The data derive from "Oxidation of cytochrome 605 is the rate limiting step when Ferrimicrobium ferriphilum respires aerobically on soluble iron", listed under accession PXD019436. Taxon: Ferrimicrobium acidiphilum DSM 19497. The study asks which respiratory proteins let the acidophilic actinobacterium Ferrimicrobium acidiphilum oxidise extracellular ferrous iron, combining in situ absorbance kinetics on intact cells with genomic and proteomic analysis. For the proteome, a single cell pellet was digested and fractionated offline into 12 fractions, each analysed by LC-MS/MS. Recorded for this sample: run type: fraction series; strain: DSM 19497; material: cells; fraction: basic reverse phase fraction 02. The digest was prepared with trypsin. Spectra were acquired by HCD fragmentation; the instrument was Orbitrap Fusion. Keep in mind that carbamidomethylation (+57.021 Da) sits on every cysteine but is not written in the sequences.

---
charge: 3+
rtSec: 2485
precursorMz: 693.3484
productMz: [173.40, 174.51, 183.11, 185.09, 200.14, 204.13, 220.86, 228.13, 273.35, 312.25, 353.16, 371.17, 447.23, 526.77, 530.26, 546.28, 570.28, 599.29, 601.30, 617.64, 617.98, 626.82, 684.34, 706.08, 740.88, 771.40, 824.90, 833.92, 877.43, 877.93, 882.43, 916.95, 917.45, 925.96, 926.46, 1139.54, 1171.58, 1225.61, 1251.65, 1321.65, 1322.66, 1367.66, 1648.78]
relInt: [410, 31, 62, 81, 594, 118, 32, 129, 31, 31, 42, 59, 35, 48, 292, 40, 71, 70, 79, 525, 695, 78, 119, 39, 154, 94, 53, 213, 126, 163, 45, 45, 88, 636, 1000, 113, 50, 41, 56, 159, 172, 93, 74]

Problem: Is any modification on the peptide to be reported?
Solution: Yes, report deamidation on N7 and deamidation on N19.

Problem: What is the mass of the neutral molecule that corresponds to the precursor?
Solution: The m/z less the proton mass (1.00728), all multiplied by 3, is 2077.023 Da.

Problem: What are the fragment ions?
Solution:
  926.46 y19 2+ 13C
  617.98 y19 3+ 13C
  925.96 y19 2+
  200.14 a2
  617.64 y19 3+
  530.26 y6
  833.92 y17 2+
  877.93 y18 2+ 13C
  740.88 y16 2+
  228.13 b2
  877.43 y18 2+
  684.34 y15 2+
  204.13 y2
  1139.54 y13
  771.40 y9
  1367.66 y15
  917.45 y19-NH3 2+
  185.09 internal PS
  601.30 y7
  626.82 y14 2+
  570.28 y13 2+
  599.29 internal PSWLN[Deamidated]
  371.17 internal PSW
  824.90 y17-H2O 2+
  526.77 y12 2+
  916.95 y19-H2O 2+
  353.16 internal PSW-H2O

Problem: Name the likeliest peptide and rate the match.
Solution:
1) NLPSWLN[Deamidated]ISSGHGLAPGGN[Deamidated]GK [secure]